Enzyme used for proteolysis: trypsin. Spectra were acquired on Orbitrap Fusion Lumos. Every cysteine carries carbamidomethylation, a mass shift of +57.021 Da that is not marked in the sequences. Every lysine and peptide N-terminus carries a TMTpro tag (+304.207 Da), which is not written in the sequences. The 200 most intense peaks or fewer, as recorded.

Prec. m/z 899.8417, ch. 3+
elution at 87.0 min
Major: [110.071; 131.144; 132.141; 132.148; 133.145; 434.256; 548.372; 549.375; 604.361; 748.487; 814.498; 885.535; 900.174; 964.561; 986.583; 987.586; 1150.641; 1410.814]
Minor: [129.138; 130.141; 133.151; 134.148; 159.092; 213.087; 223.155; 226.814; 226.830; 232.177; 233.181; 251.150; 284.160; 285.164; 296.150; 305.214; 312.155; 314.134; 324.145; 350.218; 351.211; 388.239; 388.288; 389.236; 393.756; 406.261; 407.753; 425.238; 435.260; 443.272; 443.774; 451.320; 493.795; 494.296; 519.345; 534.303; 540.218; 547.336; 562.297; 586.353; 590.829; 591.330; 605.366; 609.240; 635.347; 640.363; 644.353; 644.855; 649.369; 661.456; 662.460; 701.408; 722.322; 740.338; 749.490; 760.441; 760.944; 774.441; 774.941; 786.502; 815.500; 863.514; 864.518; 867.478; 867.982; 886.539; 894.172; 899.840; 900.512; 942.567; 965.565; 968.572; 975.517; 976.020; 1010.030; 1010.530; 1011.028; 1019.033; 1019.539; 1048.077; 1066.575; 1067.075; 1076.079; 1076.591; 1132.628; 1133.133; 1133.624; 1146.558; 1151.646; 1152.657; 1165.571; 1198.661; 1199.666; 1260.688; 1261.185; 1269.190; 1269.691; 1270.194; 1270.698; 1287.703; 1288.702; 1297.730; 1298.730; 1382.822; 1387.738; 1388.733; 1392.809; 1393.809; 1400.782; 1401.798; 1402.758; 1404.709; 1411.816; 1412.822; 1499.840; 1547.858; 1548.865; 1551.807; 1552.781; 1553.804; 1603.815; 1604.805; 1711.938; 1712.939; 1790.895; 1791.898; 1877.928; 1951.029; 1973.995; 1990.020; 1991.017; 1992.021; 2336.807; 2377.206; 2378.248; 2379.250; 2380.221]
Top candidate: EIGPLATPDVLHWTDSLPK
Probability: 99%
Mods: only the fixed ones
Formula: C112[13C]14H199N25[15N]4O35
Calculated monoisotopic mass: 2696.5034 Da
Intensity explained: 84%
Cleavages seen: 17 of 18
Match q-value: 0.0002
Explained peaks: 548.372 = y2; 132.141 = reporter; 131.144 = reporter; 986.583 = b7; 885.535 = b6; 132.148 = reporter; 434.256 = b1; 110.071 = imm(H); 964.561 = y6; 133.145 = reporter; 1410.814 = b11; 549.375 = y2 M+1; 604.361 = b3; 900.174 = parent+++ M+1; 1150.641 = y7; 987.586 = b7 M+1; 814.498 = b5; 748.487 = y4; 547.336 = b2; 774.441 = b12++; 1411.816 = b11 M+1; 1198.661 = b9; 774.941 = b12++ M+1; 1269.691 = y8-H2O; 312.155 = int PDV; 863.514 = y5; 965.565 = y6 M+1; 1297.730 = b10; 129.138 = reporter; 1151.646 = y7 M+1; 324.145 = int HW; 886.539 = b6 M+1; 900.512 = parent+++ M+2; 451.320 = y1; 644.353 = y8++; 976.020 = b15++ M+1; 661.456 = y3; 899.840 = parent+++; 1287.703 = y8; 213.087 = int PD; 1010.530 = b16-H2O++ M+1; 1199.666 = b9 M+1; 1298.730 = b10 M+1; 894.172 = parent-NH3+++; 644.855 = y8++ M+1; 1010.030 = b16-H2O++; 975.517 = b15++; 968.572 = b7-H2O; 305.214 = whole tag; 1288.702 = y8 M+1; 815.500 = b5 M+1; 867.478 = b13++; 867.982 = b13++ M+1; 786.502 = a5; 749.490 = y4 M+1; 296.150 = int HW-CO; 314.134 = int TPD; 1067.075 = b17-H2O++ M+1; 1019.033 = b16++; 1132.628 = y18++; 1019.539 = b16++ M+1; 605.366 = b3 M+1; 864.518 = y5 M+1; 425.238 = int PDVL; 251.150 = int LH; 540.218 = int HWTD; 1270.698 = y8-H2O M+1; 1712.939 = y12 M+1; 1011.028 = b16-H2O++ M+2; 562.297 = int PDVLH; 1711.938 = y12; 635.347 = y8-H2O++; 406.261 = a1; 519.345 = a2; 1133.133 = y18++ M+1; 1412.822 = b11 M+2; 1066.575 = b17-H2O++; 133.151 = reporter; 435.260 = b1 M+1; 350.218 = int VLH; 701.408 = b4; 223.155 = int LH-CO; 130.141 = reporter; 1392.809 = b11-H2O; 134.148 = reporter; 662.460 = y3 M+1; 1393.809 = b11-H2O M+1; 586.353 = b3-H2O; 1400.782 = y9; 159.092 = imm(W); 1152.657 = y7 M+2; 1382.822 = a11; 1499.840 = y10